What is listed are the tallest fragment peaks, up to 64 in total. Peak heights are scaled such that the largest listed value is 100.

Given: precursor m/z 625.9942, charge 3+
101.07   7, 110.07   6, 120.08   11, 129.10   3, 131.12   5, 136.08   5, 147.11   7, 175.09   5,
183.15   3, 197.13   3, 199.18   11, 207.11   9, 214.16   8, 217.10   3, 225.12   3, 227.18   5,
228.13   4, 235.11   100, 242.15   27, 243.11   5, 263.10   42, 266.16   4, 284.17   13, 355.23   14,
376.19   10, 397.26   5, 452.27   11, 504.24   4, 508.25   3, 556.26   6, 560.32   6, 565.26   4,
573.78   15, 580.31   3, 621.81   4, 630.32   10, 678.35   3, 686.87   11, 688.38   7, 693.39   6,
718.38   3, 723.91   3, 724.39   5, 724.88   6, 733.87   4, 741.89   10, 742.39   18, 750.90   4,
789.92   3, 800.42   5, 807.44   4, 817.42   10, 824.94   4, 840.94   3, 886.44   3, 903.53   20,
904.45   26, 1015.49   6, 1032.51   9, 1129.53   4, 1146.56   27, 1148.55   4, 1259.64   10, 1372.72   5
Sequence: DFLQLINQSEQYLHK
Confidence in the match: 99%
Monoisotopic mass: 1874.9527 Da | Precursor error: +4.3 ppm | Cleavages seen: 13 of 14 | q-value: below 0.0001 | Source protein: DegT/DnrJ/EryC1/StrS aminotransferase (Celly_2614, F0R9T6) | Residues: 208-222 | Measured neutral mass: 1874.961 Da
Peak labels:
147.11 y1 +K
284.17 y2 +H
397.26 y3 +L
560.32 y4 +Y
688.38 y5 +Q
817.42 y6 +E
904.45 y7 +S
1032.51 y8 +Q
1146.56 y9 +N
573.78 y9 2+
1259.64 y10 +I
630.32 y10 2+
1372.72 y11 +L
686.87 y11 2+
750.90 y12 2+ +Q
807.44 y13 2+ +L
263.10 b2 +DF
376.19 b3 +L
504.24 b4 +Q
129.10 y1-H2O
266.16 y2-H2O
886.44 y7-H2O
1015.49 y8-NH3
508.25 y8-NH3 2+
1129.53 y9-NH3
565.26 y9-NH3 2+
621.81 y10-NH3 2+
678.35 y11-NH3 2+
741.89 y12-H2O 2+
742.39 y12-NH3 2+
235.11 a2
199.18 int LI-CO
214.16 int LQ-CO
227.18 int LI
228.13 int IN
242.15 int LQ
243.11 int NQ
355.23 int LQL
101.07 imm. Q
110.07 imm. H
120.08 imm. F
136.08 imm. Y

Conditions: Organisms in this study: Cellulophaga lytica and Pseudosulfitobacter pseudonitzschiae. Experimental condition: material: cells from agar colonies; medium: RMAR agar (1.2% agar). The protease used was trypsin. The instrument in this experiment was Orbitrap Exploris 480; ions were fragmented by HCD.